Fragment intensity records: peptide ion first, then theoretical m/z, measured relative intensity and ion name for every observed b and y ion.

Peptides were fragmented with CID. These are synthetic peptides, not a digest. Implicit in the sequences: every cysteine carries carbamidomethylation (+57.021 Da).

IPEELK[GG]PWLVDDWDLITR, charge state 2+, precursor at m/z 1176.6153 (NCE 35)
469.229 [7%] b4
502.335 [6%] y4
582.313 [4%] b5
617.362 [2%] y5
803.441 [9%] y6
824.451 [39%] b6
885.962 [5%] y13^2+
918.468 [10%] y7
921.504 [1%] b7
1007.026 [1%] y15^2+
1033.495 [12%] y8
1071.547 [2%] y16^2+
1107.583 [4%] b8
1120.073 [12%] y17^2+
1132.563 [11%] y9
1220.667 [5%] b9
1245.647 [5%] y10
1319.736 [6%] b10
1431.727 [4%] y11
1434.763 [3%] b11
1528.779 [100%] y12
1549.790 [3%] b12
1735.869 [1%] b13
1770.917 [6%] y13
1850.896 [2%] b14
1884.001 [1%] y14
1963.980 [1%] b15

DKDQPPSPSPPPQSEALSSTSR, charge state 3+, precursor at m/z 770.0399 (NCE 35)
341.164 [2%] b6^2+
450.231 [4%] y4
469.233 [3%] y9^2+
487.215 [12%] b4
525.249 [2%] b10^2+
537.263 [11%] y5
573.775 [3%] b11^2+
581.789 [3%] y11^2+
584.267 [2%] b5
622.301 [2%] b12^2+
630.315 [7%] y12^2+
650.347 [7%] y6
678.841 [100%] y13^2+
681.320 [1%] b6
686.331 [4%] b13^2+
721.384 [8%] y7
722.357 [5%] y14^2+
729.847 [2%] b14^2+
794.368 [3%] b15^2+
814.400 [2%] y16^2+
829.886 [8%] b16^2+
850.427 [3%] y8
862.926 [8%] y17^2+
886.429 [8%] b17^2+
911.453 [79%] y18^2+
929.945 [4%] b18^2+
937.458 [6%] y9
952.437 [28%] b9
973.461 [1%] b19^2+
975.482 [1%] y19^2+
1032.995 [1%] y20^2+
1049.490 [1%] b10
1162.570 [5%] y11
1259.623 [3%] y12

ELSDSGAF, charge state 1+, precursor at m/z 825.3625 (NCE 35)
330.166 [2%] b3
381.177 [3%] y4
445.193 [4%] b4
496.204 [6%] y5
532.225 [8%] b5
583.236 [16%] y6
589.246 [11%] b6
660.284 [100%] b7
696.320 [2%] y7

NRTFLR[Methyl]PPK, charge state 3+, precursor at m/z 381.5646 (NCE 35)
147.113 [2%] y1
171.113 [2%] y3^2+
244.166 [2%] y2
271.151 [3%] b2
312.713 [2%] y5^2+
341.218 [11%] y3
372.199 [19%] b3
401.738 [100%] b6^2+
436.771 [2%] y7^2+
450.264 [55%] b7^2+
498.791 [10%] b8^2+
511.335 [8%] y4
519.267 [15%] b4
624.419 [4%] y5
632.352 [4%] b5